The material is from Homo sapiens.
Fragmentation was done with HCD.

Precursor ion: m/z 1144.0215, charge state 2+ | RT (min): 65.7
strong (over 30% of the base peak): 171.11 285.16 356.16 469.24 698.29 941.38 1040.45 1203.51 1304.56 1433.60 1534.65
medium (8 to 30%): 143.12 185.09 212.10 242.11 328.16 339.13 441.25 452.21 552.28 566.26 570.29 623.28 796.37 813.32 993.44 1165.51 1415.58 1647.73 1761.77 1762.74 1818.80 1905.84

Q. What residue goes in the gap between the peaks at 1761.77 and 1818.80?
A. The two peaks differ by 57.03; this matches glycine (G), residue mass 57.02.

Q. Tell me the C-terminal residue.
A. Tyrosine (Y)

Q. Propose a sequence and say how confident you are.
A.
* VANPSGNLTETYVQDRGDGMY 99%

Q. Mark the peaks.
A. y6 (698.29), y7 +D (813.32), y8 +Q (941.38), y9 +V (1040.45), y10 +Y (1203.51), y11 +T (1304.56), y12 +E (1433.60), y13 +T (1534.65), y14 +L (1647.73), y15 +N (1761.77), y16 +G (1818.80), y17 +S (1905.84), b2 +VA (171.11), b3 +N (285.16), b5 +PS (469.24), y12-H2O (1415.58), y18-NH3²⁺ (993.44), b5-NH3 (452.21), b7-NH3 (623.28), a2 (143.12), a5 (441.25), internal PS (185.09), internal NP (212.10), internal PSG (242.11), internal NPSG (356.16), internal PSGNLT (570.29)

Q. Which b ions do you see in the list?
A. b2, b3 and b5.

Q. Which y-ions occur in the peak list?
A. y6, y7, y8, y9, y10, y11, y12, y13, y14, y15, y16 and y17.